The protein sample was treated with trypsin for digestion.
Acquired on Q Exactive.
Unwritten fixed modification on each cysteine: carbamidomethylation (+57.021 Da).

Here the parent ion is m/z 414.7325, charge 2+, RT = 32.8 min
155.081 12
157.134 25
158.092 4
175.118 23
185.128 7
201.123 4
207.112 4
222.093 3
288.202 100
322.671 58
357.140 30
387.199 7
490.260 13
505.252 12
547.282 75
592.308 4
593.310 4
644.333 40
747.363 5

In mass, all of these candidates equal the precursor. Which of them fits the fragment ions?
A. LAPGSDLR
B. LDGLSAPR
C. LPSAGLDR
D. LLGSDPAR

Best fit: A
Number of matched b and y ions: 7 for A, 1 for B, 1 for C and 1 for D.

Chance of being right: 99%
Interpreted peaks:
155.081 internal PG
157.134 a2
158.092 y1-NH3
175.118 y1
185.128 b2
288.202 y2
322.671 y6++
357.140 internal PGSD
490.260 y4
547.282 y5
644.333 y6